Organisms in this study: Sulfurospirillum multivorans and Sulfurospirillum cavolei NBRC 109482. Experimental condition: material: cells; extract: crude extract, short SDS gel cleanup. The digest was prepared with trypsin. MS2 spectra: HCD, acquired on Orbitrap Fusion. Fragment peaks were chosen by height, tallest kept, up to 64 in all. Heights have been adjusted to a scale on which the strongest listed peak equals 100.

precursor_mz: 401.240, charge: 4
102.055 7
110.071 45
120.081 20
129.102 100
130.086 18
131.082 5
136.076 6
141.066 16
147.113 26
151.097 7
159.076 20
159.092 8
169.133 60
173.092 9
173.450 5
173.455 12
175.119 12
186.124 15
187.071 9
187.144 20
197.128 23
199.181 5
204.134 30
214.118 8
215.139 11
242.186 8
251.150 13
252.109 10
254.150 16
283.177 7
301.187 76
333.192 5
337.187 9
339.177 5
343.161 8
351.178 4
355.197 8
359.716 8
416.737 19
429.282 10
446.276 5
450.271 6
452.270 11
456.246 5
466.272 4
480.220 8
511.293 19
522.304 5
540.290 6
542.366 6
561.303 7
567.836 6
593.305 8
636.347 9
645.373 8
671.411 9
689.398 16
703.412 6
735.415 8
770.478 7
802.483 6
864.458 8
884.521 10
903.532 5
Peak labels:
147.113  y1
204.134  y2
301.187  y3
151.097  y3^2+
429.282  y4
542.366  y5
671.411  y6
770.478  y7
884.521  y8
511.293  y9^2+
567.836  y10^2+
450.271  y12^3+
703.412  y13^2+
197.128  b2
254.150  b3
355.197  b4
359.716  b7^2+
416.737  b8^2+
466.272  b9^2+
129.102  y1-H2O
130.086  y1-NH3
186.124  y2-H2O
283.177  y3-H2O
337.187  b4-H2O
169.133  a2
131.082  int GT-CO
141.066  int GT-H2O
159.076  int GT
187.144  int TI-CO
214.118  int NV
215.139  int TI
242.186  int LK
251.150  int LH
252.109  int HN
343.161  int NVE
351.178  int HNV
456.246  int NVEL
480.220  int HNVE
102.055  Imm-E
110.071  Imm-H
Proposed peptide: PVGTILHNVELKPGK
Probability correct: 99%
Runners-up: nothing close
PTMs: none; Calculated monoisotopic mass: 1600.9301 Da; Explained intensity: 78%; Backbone bonds with an ion: 13 of 14; Protein's organism: Sulfurospirillum multivorans; Observed mass: 1600.931 Da; Order taken from the database: P1-V2